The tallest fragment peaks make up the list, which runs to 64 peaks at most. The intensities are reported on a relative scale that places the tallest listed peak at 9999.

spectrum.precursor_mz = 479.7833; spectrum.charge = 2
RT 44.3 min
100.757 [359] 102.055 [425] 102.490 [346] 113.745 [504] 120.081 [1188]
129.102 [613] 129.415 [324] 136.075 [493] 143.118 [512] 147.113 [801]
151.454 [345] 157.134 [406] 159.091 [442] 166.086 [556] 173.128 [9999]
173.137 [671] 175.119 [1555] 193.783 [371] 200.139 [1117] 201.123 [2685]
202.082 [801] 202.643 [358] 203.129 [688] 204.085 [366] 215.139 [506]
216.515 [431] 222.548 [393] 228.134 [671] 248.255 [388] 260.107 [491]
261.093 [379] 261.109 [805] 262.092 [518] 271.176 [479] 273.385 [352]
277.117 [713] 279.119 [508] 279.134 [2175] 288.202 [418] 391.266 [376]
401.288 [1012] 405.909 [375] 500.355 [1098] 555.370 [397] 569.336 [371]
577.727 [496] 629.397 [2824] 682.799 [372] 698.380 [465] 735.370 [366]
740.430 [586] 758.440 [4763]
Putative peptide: SLEEVLIR (99%)
PTMs: none
Chemical formula: C42H75N11O14
Precursor mass error: +2.7 ppm
Explained intensity: 53%
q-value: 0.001
Protein's organism: Mycobacterium tuberculosis
Stretches of unproven order: S1-L2
Fragment ions: 175.119 [y1]; 288.202 [y2]; 401.288 [y3]; 500.355 [y4]; 629.397 [y5]; 758.440 [y6]; 201.123 [b2]; 271.176 [y2-NH3]; 740.430 [y6-H2O]; 173.128 [a2]; 102.055 [E immonium]

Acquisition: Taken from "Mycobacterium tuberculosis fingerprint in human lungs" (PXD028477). Organisms in this study: Homo sapiens and Mycobacterium tuberculosis H37Rv. Experimental condition: material: exhaled breath condensate; extract: total protein, trypsin digest. Proteolysis: trypsin. The mass spectrometer was Q Exactive HF-X.